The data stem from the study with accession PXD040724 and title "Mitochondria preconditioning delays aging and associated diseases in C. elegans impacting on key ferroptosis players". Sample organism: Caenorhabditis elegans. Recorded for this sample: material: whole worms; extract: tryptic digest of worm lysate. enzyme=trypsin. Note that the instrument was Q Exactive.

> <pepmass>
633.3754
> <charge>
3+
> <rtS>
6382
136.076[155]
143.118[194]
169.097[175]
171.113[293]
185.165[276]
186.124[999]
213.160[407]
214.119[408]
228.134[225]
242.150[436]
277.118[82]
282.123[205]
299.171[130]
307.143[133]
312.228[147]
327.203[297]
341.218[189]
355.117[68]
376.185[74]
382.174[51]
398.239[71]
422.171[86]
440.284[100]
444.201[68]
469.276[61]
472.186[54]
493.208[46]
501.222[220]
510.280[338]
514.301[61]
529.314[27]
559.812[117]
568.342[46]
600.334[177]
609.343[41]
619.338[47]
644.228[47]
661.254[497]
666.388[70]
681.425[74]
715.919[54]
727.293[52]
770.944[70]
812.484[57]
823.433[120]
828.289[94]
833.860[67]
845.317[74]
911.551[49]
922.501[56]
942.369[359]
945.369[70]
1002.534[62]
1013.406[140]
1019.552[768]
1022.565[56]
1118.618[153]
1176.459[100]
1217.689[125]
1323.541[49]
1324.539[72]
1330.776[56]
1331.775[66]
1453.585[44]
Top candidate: VAAVQVIVVPVGFKTENK
Match probability: 0.99
Other possibilities: nothing close
Modified residues: none | Calculated monoisotopic mass: 1897.1037 Da | Precursor error: +0.4 ppm | Matched intensity: 41% | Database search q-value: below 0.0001 | Source protein: proline--tRNA ligase (pars-1, Q22620) | Species: Caenorhabditis elegans | Neutral mass: 1897.104 Da | Order not fixed by the main ion series: V1-A2, G12-F13, K14-K18
Interpreted peaks: 1019.552 -> y9, 242.150 -> b3, 510.280 -> y9++, 327.203 -> int VQV, 171.113 -> b2, 143.118 -> a2, 341.218 -> b4, 1118.618 -> y10, 312.228 -> int VIV, 299.171 -> int AVQ, 1217.689 -> y11, 823.433 -> y7, 559.812 -> y10++, 440.284 -> int VQVI, 681.425 -> b7, 398.239 -> int AVQV, 770.944 -> y14-NH3++, 1331.775 -> y12 isotope, 1002.534 -> y9-NH3, 469.276 -> b5, 1330.776 -> y12, 922.501 -> y8, 619.338 -> y5, 568.342 -> b6, 609.343 -> y11++, 529.314 -> int PVGFK